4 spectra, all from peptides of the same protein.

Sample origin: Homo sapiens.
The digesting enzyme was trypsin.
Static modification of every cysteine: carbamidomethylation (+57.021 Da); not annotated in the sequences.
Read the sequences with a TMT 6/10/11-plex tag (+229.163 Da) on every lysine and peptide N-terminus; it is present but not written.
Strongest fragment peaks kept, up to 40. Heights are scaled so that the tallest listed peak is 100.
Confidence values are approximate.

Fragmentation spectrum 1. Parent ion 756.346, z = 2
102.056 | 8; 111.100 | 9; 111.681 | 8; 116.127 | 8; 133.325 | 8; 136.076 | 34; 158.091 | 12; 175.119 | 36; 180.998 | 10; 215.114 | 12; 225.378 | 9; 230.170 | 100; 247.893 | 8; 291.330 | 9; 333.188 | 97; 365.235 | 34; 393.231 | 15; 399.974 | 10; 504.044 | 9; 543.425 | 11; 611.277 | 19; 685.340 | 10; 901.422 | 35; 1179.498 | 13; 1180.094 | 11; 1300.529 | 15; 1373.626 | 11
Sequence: YYETDYDTGR - almost certain, 99%
Peaks accounted for:
102.056	immonium E
136.076	immonium Y
158.091	y1-NH3
175.119	y1
215.114	y2-NH3
230.170	tag ion
333.188	y3
365.235	a1
393.231	b1
611.277	y5
685.340	b3
901.422	b5
1179.498	b7

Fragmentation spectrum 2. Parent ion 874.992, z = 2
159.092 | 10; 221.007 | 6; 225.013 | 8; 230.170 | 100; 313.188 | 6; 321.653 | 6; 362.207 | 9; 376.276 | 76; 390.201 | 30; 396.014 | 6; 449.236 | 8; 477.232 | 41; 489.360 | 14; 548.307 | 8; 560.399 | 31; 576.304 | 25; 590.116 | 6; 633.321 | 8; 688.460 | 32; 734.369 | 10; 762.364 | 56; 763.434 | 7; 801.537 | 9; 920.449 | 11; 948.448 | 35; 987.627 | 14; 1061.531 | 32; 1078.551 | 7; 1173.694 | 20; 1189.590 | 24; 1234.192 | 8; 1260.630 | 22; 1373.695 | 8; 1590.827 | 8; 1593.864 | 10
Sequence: CSVGEWLQAIK - almost certain, 99%
Peaks accounted for:
159.092	immonium W
230.170	tag ion
313.188	LQA internal
362.207	a1
376.276	y1
390.201	b1
449.236	a2
477.232	b2
489.360	y2
548.307	a3
560.399	y3
576.304	b3
633.321	b4
688.460	y4
734.369	a5
762.364	b5
801.537	y5
920.449	a6
948.448	b6
987.627	y6
1061.531	b7
1173.694	y8
1189.590	b8
1260.630	b9
1373.695	b10

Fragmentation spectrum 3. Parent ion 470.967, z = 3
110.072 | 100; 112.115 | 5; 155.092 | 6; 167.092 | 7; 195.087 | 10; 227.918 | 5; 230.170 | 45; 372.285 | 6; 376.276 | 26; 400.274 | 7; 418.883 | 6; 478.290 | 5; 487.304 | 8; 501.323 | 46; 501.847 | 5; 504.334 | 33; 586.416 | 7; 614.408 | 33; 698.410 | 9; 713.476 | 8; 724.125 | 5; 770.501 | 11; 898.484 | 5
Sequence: GITLVGHQK - almost certain, 99%
Peaks accounted for:
110.072	immonium H
167.092	GH-CO internal
195.087	GH internal
230.170	tag ion
372.285	a2
376.276	y1
400.274	b2
487.304	y2-NH3
501.323	b3
504.334	y2
586.416	a4
614.408	b4
698.410	y4
713.476	b5
770.501	b6

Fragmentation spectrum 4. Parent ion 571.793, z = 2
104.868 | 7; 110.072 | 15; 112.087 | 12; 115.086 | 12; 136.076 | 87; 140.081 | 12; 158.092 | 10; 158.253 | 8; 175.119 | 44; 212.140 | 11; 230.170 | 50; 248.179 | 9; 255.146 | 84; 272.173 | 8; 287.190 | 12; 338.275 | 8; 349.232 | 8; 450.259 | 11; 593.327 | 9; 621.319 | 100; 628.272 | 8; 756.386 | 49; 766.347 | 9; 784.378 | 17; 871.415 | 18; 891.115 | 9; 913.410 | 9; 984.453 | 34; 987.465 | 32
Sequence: GYGNYSPR - almost certain, 99%
Peaks accounted for:
112.087	immonium R-NH3
136.076	immonium Y
158.092	y1-NH3
175.119	y1
230.170	tag ion
255.146	y2-NH3
272.173	y2
287.190	b1
450.259	b2
593.327	a4
621.319	b4
756.386	a5
784.378	b5
871.415	b6

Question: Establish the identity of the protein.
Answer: Ephrin type-A receptor 7 (EPHA7, Q15375).

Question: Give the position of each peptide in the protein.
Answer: YYETDYDTGR (127-136), GYGNYSPR (522-529), CSVGEWLQAIK (926-936), GITLVGHQK (967-975).

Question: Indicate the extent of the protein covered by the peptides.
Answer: That is 38 of 998 residues, so 4%.